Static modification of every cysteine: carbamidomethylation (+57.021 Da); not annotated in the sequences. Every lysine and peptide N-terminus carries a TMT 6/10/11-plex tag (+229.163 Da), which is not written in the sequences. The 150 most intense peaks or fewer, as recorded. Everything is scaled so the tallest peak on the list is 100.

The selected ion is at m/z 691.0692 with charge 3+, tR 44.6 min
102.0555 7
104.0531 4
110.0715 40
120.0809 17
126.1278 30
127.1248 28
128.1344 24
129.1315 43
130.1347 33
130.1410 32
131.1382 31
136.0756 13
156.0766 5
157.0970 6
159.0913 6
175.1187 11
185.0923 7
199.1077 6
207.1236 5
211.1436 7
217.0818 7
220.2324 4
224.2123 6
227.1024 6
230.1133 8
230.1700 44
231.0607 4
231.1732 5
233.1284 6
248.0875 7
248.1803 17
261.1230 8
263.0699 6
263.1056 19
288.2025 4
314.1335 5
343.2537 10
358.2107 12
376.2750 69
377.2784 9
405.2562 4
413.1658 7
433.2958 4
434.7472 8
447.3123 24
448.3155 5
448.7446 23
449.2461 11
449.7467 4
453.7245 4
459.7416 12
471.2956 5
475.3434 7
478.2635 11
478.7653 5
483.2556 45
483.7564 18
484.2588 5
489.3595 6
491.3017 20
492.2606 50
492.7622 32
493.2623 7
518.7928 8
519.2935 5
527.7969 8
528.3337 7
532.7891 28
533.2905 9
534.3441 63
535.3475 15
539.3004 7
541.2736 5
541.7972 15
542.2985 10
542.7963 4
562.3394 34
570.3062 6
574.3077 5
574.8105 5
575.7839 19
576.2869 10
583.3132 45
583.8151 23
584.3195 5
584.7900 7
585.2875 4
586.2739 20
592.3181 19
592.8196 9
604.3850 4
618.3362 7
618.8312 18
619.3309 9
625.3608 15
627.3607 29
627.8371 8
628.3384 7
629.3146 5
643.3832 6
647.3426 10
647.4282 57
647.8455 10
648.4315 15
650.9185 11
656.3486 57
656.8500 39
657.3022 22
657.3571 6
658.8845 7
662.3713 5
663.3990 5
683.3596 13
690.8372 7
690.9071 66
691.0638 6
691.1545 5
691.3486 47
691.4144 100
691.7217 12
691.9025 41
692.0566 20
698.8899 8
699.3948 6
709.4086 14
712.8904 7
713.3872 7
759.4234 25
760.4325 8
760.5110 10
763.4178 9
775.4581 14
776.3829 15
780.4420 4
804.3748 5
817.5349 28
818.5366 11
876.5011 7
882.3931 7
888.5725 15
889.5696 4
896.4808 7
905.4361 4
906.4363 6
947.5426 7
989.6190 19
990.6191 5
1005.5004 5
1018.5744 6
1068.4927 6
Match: PFGLDHSVTAGIISAK [secure, 99%]
Formula: C89[13C]8H157N21[15N]2O26
Error: -1.0 ppm
Matched intensity: 56%
Bond coverage: 11 of 15
Precursor neutral mass: 2070.186 Da
Stretches of unproven order: P1-D5
Marked peaks: [(376.2750, "y1+"), (447.3123, "y2+"), (534.3441, "y3+"), (647.4282, "y4+"), (760.5110, "y5+"), (817.5349, "y6+"), (888.5725, "y7+"), (989.6190, "y8+"), (759.4234, "b5+"), (896.4808, "b6+"), (448.7446, "b6++"), (492.2606, "b7++"), (541.7972, "b8++"), (592.3181, "b9++"), (627.8371, "b10++"), (656.3486, "b11++"), (712.8904, "b12++"), (483.2556, "b7-H2O++"), (532.7891, "b8-H2O++"), (583.3132, "b9-H2O++"), (618.8312, "b10-H2O++"), (647.3426, "b11-H2O++"), (230.1133, "TAG internal"), (110.0715, "Imm-H"), (120.0809, "Imm-F"), (230.1700, "tag ion"), (126.1278, "tag reporter"), (127.1248, "tag reporter"), (128.1344, "tag reporter"), (129.1315, "tag reporter"), (130.1347, "tag reporter"), (130.1410, "tag reporter"), (131.1382, "tag reporter"), (231.1732, "tag ion isotope"), (377.2784, "y1+ isotope"), (448.3155, "y2+ isotope"), (449.2461, "b6++ isotope"), (449.7467, "b6++ 2nd isotope"), (483.7564, "b7-H2O++ isotope"), (484.2588, "b7-H2O++ 2nd isotope"), (492.7622, "b7++ isotope"), (493.2623, "b7++ 2nd isotope"), (533.2905, "b8-H2O++ isotope"), (535.3475, "y3+ isotope"), (542.2985, "b8++ isotope"), (542.7963, "b8++ 2nd isotope"), (583.8151, "b9-H2O++ isotope"), (584.3195, "b9-H2O++ 2nd isotope"), (592.8196, "b9++ isotope"), (619.3309, "b10-H2O++ isotope"), (628.3384, "b10++ isotope"), (647.8455, "b11-H2O++ isotope"), (648.4315, "y4+ isotope"), (656.8500, "b11++ isotope"), (657.3571, "b11++ 2nd isotope"), (713.3872, "b12++ isotope"), (760.4325, "b5+ isotope"), (818.5366, "y6+ isotope"), (889.5696, "y7+ isotope"), (990.6191, "y8+ isotope")]

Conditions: Biological source: Oceanidesulfovibrio marinus. Sample details: run type: fraction series; strain: CS1; material: cells. The peptides result from digestion with trypsin. Instrument = Q Exactive Plus; fragmentation = HCD.